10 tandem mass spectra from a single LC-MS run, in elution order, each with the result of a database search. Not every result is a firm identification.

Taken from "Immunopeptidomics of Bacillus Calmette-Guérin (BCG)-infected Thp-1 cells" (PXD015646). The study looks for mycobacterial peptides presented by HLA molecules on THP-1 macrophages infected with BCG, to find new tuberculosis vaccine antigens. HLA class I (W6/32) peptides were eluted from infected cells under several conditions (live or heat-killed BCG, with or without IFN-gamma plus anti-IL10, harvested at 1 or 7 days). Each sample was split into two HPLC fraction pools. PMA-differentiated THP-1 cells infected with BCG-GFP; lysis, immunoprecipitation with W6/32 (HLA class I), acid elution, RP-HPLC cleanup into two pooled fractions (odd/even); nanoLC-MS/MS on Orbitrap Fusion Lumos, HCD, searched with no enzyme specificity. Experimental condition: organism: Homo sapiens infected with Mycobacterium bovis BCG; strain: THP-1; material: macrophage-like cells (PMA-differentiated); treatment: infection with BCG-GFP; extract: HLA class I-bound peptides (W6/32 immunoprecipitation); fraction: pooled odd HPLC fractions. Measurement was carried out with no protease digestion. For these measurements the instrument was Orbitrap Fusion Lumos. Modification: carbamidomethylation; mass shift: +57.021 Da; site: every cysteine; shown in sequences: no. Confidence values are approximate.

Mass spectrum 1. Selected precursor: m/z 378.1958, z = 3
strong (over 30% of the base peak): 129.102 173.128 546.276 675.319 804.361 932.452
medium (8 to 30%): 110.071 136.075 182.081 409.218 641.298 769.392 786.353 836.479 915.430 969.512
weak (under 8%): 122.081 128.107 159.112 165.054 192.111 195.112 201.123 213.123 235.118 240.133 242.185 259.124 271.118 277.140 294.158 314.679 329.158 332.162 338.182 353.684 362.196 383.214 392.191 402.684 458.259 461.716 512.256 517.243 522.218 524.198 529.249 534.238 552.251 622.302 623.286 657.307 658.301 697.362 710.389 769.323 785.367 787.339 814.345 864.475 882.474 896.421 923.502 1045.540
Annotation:
y1+ +Y 182.081
y3+ +RA 409.218
y4+ +H 546.276
y5+ +E 675.319
y6+ +E 804.361
y6++ 402.684
y7+ +K 932.452
y8+ +L 1045.540
b2+ +SL 201.123
b4+ +KE 458.259
b5++ +E 294.158
y3-NH3+ 392.191
y4-NH3+ 529.249
y5-H2O+ 657.307
y5-H2O++ 329.158
y6-H2O+ 786.353
y6-NH3+ 787.339
y7-NH3+ 915.430
a2+ 173.128
int LK 242.185
int EEHR 552.251
imm(H) 110.071
imm(Y) 136.075
Top candidate: SLKEEHRAY [99%]
Precursor mass error: -1.5 ppm
Bonds covered: 7 of 8
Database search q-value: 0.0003

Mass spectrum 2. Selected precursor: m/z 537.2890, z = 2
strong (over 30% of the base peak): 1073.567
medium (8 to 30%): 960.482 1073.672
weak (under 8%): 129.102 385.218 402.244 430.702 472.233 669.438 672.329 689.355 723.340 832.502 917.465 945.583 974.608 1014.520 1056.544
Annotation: none
Top candidate: unassigned

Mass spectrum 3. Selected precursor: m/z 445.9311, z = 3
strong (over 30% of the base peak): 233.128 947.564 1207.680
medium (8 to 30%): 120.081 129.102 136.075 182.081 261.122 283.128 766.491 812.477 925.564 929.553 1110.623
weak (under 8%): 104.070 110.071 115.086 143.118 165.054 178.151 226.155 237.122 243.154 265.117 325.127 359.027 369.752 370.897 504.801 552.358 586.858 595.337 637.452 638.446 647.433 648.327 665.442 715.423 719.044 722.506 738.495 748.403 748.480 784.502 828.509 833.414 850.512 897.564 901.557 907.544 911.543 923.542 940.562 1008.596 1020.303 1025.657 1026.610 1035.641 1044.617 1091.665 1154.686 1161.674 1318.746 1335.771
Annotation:
y1+ +Y 182.081
y2+ +T 283.128
y5+ +AKI 595.337
y7+ +VR 850.512
y8+ +P 947.564
y9+ +Y 1110.623
y10+ +P 1207.680
b2+ +KP 226.155
b7+ 812.477
b8+ +K 940.562
b10+ +IT 1154.686
y2-H2O+ 265.117
y8-H2O+ 929.553
b8-NH3+ 923.542
b9-H2O+ 1035.641
prec+ 1335.771
int PY-CO 233.128
int PY 261.122
int PVRAK 552.358
int PVRAKI 665.442
imm(Y) 136.075
Top candidate: KPYPVRAKITY [99%]
Precursor mass error: +0.3 ppm
Bonds covered: 9 of 10
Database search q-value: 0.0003

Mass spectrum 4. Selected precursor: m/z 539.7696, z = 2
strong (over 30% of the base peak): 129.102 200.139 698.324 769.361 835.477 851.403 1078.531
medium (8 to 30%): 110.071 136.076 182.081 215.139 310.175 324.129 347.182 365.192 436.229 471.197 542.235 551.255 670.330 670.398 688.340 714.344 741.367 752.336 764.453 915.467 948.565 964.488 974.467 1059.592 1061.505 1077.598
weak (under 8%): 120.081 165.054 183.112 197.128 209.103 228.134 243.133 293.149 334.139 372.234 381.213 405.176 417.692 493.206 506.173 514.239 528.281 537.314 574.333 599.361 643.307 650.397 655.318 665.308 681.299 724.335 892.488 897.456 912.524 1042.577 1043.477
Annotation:
y1+ +Y 182.081
y2+ +K 310.175
y3+ +A 381.213
y4+ +F 528.281
y5+ +D 643.307
y6+ +A 714.344
y7+ +H 851.403
y8+ +L 964.488
b2+ +NL 228.134
b3+ +H 365.192
b4+ +A 436.229
b5+ +D 551.255
b6+ +F 698.324
b7+ +A 769.361
b8+ +K 897.456
y2-NH3+ 293.149
y7-NH3++ 417.692
b3-H2O+ 347.182
b6-NH3+ 681.299
b7-NH3+ 752.336
a2+ 200.139
a6+ 670.330
a7+ 741.367
prec+ 1078.531
int HA 209.103
int HAD 324.129
int ADF 334.139
int ADFA 405.176
int HADF 471.197
imm(H) 110.071
imm(F) 120.081
imm(Y) 136.076
Top candidate: NLHADFAKY [99%]
Precursor mass error: +0.3 ppm
Bonds covered: 8 of 8
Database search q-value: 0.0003
Probably co-isolated: ELANIRSKF [z=2] - b2+ 243.133, y4+ 537.314, y5+ 650.397, y7+ 835.477, b8+ 912.524, y8+ 948.565

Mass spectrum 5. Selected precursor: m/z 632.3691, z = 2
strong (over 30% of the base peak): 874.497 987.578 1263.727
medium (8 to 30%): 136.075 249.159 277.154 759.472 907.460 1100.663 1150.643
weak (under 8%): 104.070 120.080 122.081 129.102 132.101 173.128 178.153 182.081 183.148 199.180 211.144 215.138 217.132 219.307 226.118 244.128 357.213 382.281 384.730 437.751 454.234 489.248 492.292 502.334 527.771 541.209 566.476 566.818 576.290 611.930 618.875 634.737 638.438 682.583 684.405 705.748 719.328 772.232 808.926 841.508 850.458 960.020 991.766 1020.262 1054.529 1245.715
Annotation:
y1+ +L 132.101
y4+ +TLR 502.334
y6+ +KE 759.472
y7+ +D 874.497
y7++ 437.751
y8+ +L 987.578
y9+ +L 1100.663
b2+ +YL 277.154
b9++ 566.818
a2+ 249.159
prec+ 1263.727
int TL 215.138
int DK 244.128
int LDK 357.213
imm(Y) 136.075
Top candidate: YLLDKETLRL [99%]
Precursor mass error: +0.2 ppm
Bonds covered: 6 of 9
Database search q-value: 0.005

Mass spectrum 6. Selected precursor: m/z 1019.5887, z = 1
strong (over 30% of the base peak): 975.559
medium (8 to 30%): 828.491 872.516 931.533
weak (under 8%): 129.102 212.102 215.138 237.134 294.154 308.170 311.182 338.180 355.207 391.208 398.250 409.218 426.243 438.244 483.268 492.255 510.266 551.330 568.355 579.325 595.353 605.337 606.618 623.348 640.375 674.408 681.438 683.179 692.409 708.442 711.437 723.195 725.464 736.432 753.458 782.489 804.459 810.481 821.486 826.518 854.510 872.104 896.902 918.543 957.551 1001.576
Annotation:
y7+ 821.486
y8+ +P 918.543
b3+ +TPR 355.207
b4+ +A 426.243
b6+ +TL 640.375
b7+ +I 753.458
b8+ +T 854.510
y7-NH3+ 804.459
b4-NH3+ 409.218
b5-NH3+ 510.266
b6-NH3+ 623.348
b7-NH3+ 736.432
a4+ 398.250
a7+ 725.464
prec-H2O+ 1001.576
Top candidate: TPRATLITF [99%]
Precursor mass error: +0.3 ppm
Bonds covered: 7 of 8
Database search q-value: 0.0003

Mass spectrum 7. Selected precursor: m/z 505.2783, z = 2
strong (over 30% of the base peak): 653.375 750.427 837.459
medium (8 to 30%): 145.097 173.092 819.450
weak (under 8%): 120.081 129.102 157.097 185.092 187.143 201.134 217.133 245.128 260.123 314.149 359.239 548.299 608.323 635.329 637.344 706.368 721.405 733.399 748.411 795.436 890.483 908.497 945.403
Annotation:
y3+ +RAL 359.239
y5+ +FF 653.375
y6+ +P 750.427
y7+ +S 837.459
y8+ +A 908.497
b2+ +TA 173.092
b3+ +S 260.123
y6-NH3+ 733.399
y7-H2O+ 819.450
y8-H2O+ 890.483
a2+ 145.097
int SP-CO 157.097
int SP 185.092
int PF-CO 217.133
int PF 245.128
int PFFR 548.299
imm(F) 120.081
Top candidate: TASPFFRAL [99%]
Precursor mass error: +2.8 ppm
Bonds covered: 5 of 8
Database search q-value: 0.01

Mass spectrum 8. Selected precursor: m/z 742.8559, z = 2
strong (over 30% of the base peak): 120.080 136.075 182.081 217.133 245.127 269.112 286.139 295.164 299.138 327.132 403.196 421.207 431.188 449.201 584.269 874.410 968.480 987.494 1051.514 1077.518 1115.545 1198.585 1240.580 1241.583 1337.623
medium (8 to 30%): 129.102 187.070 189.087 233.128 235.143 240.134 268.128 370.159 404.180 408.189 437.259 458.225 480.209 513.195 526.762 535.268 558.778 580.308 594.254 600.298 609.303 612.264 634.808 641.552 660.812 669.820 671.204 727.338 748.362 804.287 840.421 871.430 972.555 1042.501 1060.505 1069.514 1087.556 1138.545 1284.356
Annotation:
y1+ +Y 182.081
y2+ +S 269.112
y3+ +T 370.159
y6+ +HLQ 748.362
y9+ +SLE 1077.518
y10+ +Y 1240.580
y11+ +P 1337.623
b2+ +FP 245.127
b3+ +Y 408.189
b7+ 874.410
b8+ +L 987.494
b9+ +Q 1115.545
y4-H2O+ 480.209
y11-NH3++ 660.812
b10-H2O+ 1198.585
a2+ 217.133
a9+ 1087.556
int TS 189.087
int PYSLEH 727.338
imm(F) 120.080
imm(Y) 136.075
y10+ iso1 1241.583
Top candidate: FPYSLEHLQTSY [99%]
Precursor mass error: -0.7 ppm
Bonds covered: 9 of 11
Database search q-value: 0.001

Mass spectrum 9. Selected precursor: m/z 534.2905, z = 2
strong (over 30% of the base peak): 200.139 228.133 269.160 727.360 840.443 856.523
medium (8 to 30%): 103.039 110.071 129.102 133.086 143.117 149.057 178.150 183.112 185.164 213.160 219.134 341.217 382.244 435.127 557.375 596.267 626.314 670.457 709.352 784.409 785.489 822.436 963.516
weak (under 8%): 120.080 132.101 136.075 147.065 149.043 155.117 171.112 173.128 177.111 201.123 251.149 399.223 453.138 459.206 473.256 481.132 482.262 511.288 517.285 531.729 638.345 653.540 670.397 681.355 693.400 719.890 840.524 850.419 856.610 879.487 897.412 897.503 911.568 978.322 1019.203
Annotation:
y1+ +L 132.101
y2+ +H 269.160
y3+ +I 382.244
y4+ +E 511.288
y5+ +D 626.314
y6+ +T 727.360
y7+ +L 840.443
b2+ +NL 228.133
b3+ +L 341.217
y2-H2O+ 251.149
y6-H2O+ 709.352
y7-H2O+ 822.436
a2+ 200.139
int LTDE 459.206
imm(H) 110.071
Top candidate: NLLTDEIHL [99%]
Precursor mass error: +0.5 ppm
Bonds covered: 7 of 8
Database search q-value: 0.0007

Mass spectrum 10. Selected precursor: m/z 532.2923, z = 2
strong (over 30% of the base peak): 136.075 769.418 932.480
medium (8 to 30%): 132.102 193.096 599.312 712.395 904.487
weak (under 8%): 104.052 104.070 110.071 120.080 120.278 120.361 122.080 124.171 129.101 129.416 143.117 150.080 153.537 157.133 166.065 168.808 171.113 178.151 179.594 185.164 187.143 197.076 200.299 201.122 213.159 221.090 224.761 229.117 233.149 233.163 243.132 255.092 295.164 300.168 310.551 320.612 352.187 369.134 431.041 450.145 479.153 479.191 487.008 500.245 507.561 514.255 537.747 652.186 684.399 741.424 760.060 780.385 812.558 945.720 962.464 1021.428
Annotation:
y1+ +I 132.102
y2+ +Y 295.164
y3+ +G 352.187
b4+ 500.245
b5+ +V 599.312
b6+ +L 712.395
b7+ +G 769.418
b8+ +Y 932.480
a6+ 684.399
a7+ 741.424
a8+ 904.487
int LG-CO 143.117
int LG 171.113
int VL-CO 185.164
int GY-CO 193.096
int LD-CO 201.122
int VL 213.159
int GY 221.090
int LD 229.117
imm(Y) 136.075
Top candidate: RLDDVLGYI [98%]
Precursor mass error: -0.9 ppm
Bonds covered: 5 of 8
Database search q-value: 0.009